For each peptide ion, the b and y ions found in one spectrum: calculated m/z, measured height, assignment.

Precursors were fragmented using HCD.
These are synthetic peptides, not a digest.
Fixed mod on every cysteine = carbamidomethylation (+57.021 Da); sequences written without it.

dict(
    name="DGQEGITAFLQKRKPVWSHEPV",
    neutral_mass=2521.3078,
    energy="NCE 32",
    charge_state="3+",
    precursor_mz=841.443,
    ions={118.086: (6, "y1"), 173.056: (18, "b2"), 215.139: (100, "y2"), 301.114: (23, "b3"), 344.182: (2, "y3"), 430.157: (8, "b4"), 481.241: (3, "y4"), 487.178: (9, "b5"), 568.273: (4, "y5"), 600.262: (3, "b6"), 754.352: (3, "y6"), 802.457: (3, "y13(2+)"), 835.455: (3, "b15(2+)"), 875.991: (8, "y14(2+)"), 884.989: (1, "b16(2+)"), 911.510: (12, "y15(2+)"), 950.473: (2, "y8"), 962.034: (20, "y16(2+)"), 978.029: (2, "b17(2+)"), 1018.576: (4, "y17(2+)"), 1047.086: (19, "y18(2+)"), 1078.568: (2, "y9"), 1111.608: (12, "y19(2+)"), 1154.595: (10, "b20(2+)")}
)

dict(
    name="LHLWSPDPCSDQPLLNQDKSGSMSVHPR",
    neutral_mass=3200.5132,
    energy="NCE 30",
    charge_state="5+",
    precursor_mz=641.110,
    ions={175.119: (10, "y1"), 205.119: (5, "y3(2+)"), 251.150: (73, "b2"), 272.172: (45, "y2"), 298.169: (9, "y5(2+)"), 364.234: (84, "b3"), 409.231: (36, "y3"), 435.716: (3, "y8(2+)"), 473.743: (4, "b8(2+)"), 479.232: (3, "y9(2+)"), 508.299: (14, "y4"), 543.280: (12, "y10(2+)"), 550.314: (19, "b4"), 556.954: (4, "y15(3+)"), 589.305: (81, "y16(3+)"), 595.331: (31, "y5"), 600.793: (13, "y11(2+)"), 637.346: (70, "b5"), 664.822: (4, "y12(2+)"), 721.844: (71, "y13(2+)"), 726.372: (16, "y6"), 778.386: (74, "y14(2+)"), 785.039: (26, "y21(3+)"), 813.404: (10, "y7"), 834.928: (26, "y15(2+)"), 849.425: (88, "b7"), 870.425: (20, "y8"), 883.454: (100, "y16(2+)"), 947.484: (4, "y17(2+)"), 957.457: (36, "y9"), 1004.997: (5, "y18(2+)"), 1048.513: (11, "y19(2+)"), 1085.552: (11, "y10"), 1128.528: (4, "y20(2+)"), 1200.579: (5, "y11")}
)

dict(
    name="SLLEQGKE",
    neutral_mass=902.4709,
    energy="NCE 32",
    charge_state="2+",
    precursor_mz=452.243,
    ions={148.060: (9, "y1"), 201.123: (68, "b2"), 276.155: (18, "y2"), 333.177: (33, "y3"), 352.185: (6, "y6(2+)"), 461.235: (42, "y4"), 590.278: (44, "y5"), 703.362: (100, "y6"), 816.446: (5, "y7")}
)

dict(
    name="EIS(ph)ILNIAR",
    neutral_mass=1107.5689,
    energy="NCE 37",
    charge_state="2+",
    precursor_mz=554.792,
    ions={175.119: (22, "y1"), 243.134: (1, "b2"), 246.156: (17, "y2"), 359.240: (11, "y3"), 410.132: (1, "b3"), 473.283: (58, "y4"), 586.367: (100, "y5"), 699.451: (18, "y6"), 866.450: (5, "y7")}
)

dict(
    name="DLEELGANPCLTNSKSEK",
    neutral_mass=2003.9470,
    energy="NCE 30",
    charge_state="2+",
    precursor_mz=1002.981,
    ions={147.113: (2, "y1"), 229.118: (23, "b2"), 358.161: (29, "b3"), 363.187: (4, "y3"), 487.203: (32, "b4"), 582.290: (3, "y10(2+)"), 600.288: (6, "b5"), 639.311: (27, "y11(2+)"), 657.309: (16, "b6"), 674.830: (3, "y12(2+)"), 692.357: (12, "y6"), 703.341: (2, "y13(2+)"), 728.346: (12, "b7"), 759.883: (3, "y14(2+)"), 888.925: (1, "y16(2+)"), 1163.573: (4, "y10"), 1277.615: (100, "y11"), 1348.653: (11, "y12"), 1405.674: (30, "y13"), 1518.758: (5, "y14")}
)

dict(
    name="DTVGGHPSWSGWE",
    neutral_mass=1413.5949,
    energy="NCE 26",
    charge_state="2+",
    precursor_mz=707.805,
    ions={148.060: (76, "y1"), 217.082: (28, "b2"), 316.150: (4, "b3"), 334.140: (56, "y2"), 373.172: (4, "b4"), 391.161: (14, "y3"), 478.193: (14, "y4"), 541.239: (6, "b11(2+)"), 550.233: (2, "y10(2+)"), 567.252: (37, "b6"), 599.767: (12, "y11(2+)"), 634.278: (26, "b12(2+)"), 650.291: (1, "y12(2+)"), 664.273: (4, "y5"), 751.337: (9, "b8"), 848.357: (13, "y7"), 937.416: (22, "b9"), 985.416: (2, "y8"), 1024.448: (31, "b10"), 1042.438: (6, "y9"), 1081.470: (100, "b11"), 1099.459: (35, "y10"), 1198.528: (9, "y11"), 1267.549: (22, "b12")}
)

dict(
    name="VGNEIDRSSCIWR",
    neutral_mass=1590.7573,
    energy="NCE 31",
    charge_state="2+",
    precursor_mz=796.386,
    ions={157.097: (2, "b2"), 175.119: (36, "y1"), 271.140: (5, "b3"), 361.198: (7, "y2"), 400.183: (9, "b4"), 474.282: (3, "y3"), 482.743: (100, "y7(2+)"), 513.267: (1, "b5"), 559.748: (3, "b10(2+)"), 596.798: (21, "y9(2+)"), 628.294: (4, "b6"), 634.313: (4, "y4"), 661.320: (4, "y10(2+)"), 709.330: (2, "b12(2+)"), 718.341: (4, "y11(2+)"), 721.345: (6, "y5"), 746.852: (4, "y12(2+)"), 784.395: (6, "b7"), 808.377: (20, "y6"), 958.459: (2, "b9"), 964.478: (5, "y7"), 1118.490: (8, "b10"), 1231.574: (17, "b11"), 1417.653: (17, "b12"), 1435.675: (4, "y11")}
)

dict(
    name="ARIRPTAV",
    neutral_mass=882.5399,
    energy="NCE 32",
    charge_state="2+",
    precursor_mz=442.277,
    ions={118.086: (53, "y1"), 189.123: (41, "y2"), 228.146: (18, "b2"), 249.169: (18, "b4(2+)"), 348.219: (12, "b6(2+)"), 383.738: (24, "b7(2+)"), 387.224: (24, "y4"), 406.759: (12, "y7(2+)"), 497.331: (12, "b4"), 543.325: (24, "y5"), 656.409: (100, "y6")}
)

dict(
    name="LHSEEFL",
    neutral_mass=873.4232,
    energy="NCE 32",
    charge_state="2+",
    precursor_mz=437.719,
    ions={132.102: (100, "y1"), 251.150: (89, "b2"), 279.170: (22, "y2"), 338.182: (24, "b3"), 467.225: (13, "b4"), 596.267: (75, "b5"), 743.336: (25, "b6")}
)

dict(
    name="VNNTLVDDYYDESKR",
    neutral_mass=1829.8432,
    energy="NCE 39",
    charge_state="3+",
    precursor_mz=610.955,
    ions={175.119: (83, "y1"), 214.119: (42, "b2"), 303.214: (12, "y2"), 317.661: (4, "y5(2+)"), 328.162: (6, "b3"), 390.246: (43, "y3"), 399.193: (12, "y6(2+)"), 429.209: (6, "b4"), 480.725: (10, "y7(2+)"), 519.289: (94, "y4"), 538.238: (10, "y8(2+)"), 595.752: (14, "y9(2+)"), 634.315: (96, "y5"), 645.286: (7, "y10(2+)"), 797.379: (91, "y6"), 960.442: (74, "y7"), 1075.469: (54, "y8"), 1190.496: (100, "y9"), 1289.564: (58, "y10"), 1402.649: (13, "y11")}
)

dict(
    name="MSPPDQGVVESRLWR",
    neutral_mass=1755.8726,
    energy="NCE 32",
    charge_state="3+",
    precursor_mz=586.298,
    ions={175.119: (5, "y1"), 219.080: (7, "b2"), 359.211: (22, "y5(2+)"), 551.312: (7, "y9(2+)"), 615.341: (34, "y10(2+)"), 672.855: (22, "y11(2+)"), 721.381: (100, "y12(2+)"), 769.907: (61, "y13(2+)"), 813.423: (17, "y14(2+)")}
)

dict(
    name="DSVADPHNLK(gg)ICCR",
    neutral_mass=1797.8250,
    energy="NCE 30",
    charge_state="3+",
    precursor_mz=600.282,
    ions={175.119: (1, "y1"), 203.066: (11, "b2"), 302.135: (5, "b3"), 335.150: (1, "y2"), 373.172: (2, "b4"), 495.180: (6, "y3"), 607.798: (15, "y8(2+)"), 656.324: (100, "y9(2+)"), 713.838: (8, "y10(2+)"), 749.356: (33, "y11(2+)"), 798.890: (14, "y12(2+)"), 850.402: (5, "y5"), 963.486: (4, "y6"), 1077.529: (9, "y7")}
)